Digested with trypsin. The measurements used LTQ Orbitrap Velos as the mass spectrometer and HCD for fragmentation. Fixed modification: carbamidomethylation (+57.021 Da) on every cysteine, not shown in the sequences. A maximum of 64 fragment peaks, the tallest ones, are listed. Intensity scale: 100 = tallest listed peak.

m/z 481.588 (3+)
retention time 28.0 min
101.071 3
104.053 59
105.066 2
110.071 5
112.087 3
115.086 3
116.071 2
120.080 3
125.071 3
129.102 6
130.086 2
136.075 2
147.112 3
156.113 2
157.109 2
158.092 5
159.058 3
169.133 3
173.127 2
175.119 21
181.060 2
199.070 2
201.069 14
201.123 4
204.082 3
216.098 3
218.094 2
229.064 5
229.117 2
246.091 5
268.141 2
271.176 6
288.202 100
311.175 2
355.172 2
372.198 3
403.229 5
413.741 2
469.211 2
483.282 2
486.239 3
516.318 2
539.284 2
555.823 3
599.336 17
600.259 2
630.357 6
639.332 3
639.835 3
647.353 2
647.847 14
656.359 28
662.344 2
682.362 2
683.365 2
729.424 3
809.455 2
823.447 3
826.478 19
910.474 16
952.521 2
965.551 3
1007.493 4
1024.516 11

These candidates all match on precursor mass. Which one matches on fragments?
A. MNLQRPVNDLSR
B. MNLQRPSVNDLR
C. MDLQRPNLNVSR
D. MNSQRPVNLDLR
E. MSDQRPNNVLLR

MNSQRPVNLDLR (D). Series b and y, matched ions: 4 for A, 6 for B, 2 for C, 12 for D and 3 for E.

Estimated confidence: high
Annotation: 101.071 [Imm-Q], 104.053 [Imm-M], 112.087 [Imm-R-NH3], 157.109 [y1-H2O], 158.092 [y1-NH3], 175.119 [y1], 201.123 [int. LD-CO], 216.098 [int. SQ], 218.094 [a2], 229.064 [b2-NH3], 229.117 [int. LD], 246.091 [b2], 271.176 [y2-NH3], 288.202 [y2], 372.198 [int. SQR], 403.229 [y3], 413.741 [y7++], 483.282 [y8-NH3++], 486.239 [int. NSQR], 516.318 [y4], 539.284 [int. PVNLD], 555.823 [y9++], 599.336 [y10++], 600.259 [b5-NH3], 630.357 [y5], 647.353 [y11-H2O++], 647.847 [y11-NH3++], 656.359 [y11++], 729.424 [y6], 809.455 [y7-NH3], 826.478 [y7], 965.551 [y8-NH3]